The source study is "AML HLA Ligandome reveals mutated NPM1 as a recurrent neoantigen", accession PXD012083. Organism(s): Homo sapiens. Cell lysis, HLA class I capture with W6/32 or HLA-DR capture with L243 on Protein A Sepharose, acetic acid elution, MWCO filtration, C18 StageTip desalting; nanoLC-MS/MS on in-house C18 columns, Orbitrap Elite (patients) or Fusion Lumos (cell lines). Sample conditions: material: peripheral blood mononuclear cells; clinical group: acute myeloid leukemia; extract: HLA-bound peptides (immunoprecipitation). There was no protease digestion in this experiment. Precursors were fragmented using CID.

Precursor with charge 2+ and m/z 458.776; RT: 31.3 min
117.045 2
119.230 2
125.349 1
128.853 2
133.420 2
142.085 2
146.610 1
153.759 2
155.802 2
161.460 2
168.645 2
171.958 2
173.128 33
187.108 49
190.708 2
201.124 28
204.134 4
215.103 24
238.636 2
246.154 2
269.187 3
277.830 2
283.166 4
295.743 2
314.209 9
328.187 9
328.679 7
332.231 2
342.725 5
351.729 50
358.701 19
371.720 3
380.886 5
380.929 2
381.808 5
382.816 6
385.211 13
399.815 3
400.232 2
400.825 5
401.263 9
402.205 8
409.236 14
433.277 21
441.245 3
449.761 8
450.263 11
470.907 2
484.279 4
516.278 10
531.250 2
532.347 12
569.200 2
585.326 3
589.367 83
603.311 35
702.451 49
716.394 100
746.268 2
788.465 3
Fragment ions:
- 589.367: y6+
- 351.729: y7++
- 702.451: y7+
- 187.108: a2+
- 173.128: int. VT-CO
- 201.124: int. VT
- 215.103: b2+
- 433.277: y4+
- 385.211: b4+
- 532.347: y5+
- 450.263: p-NH3++
- 401.263: y8++
- 328.187: b3+
- 342.725: y7-H2O++
- 484.279: b5+
- 204.134: y2+
- 585.326: b6+
- 332.231: y3+
Best candidate: DVIGVTKGK - 0.99
PTMs: none
Theoretical neutral mass: 915.5389 Da
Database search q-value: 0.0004
Precursor neutral mass: 915.537 Da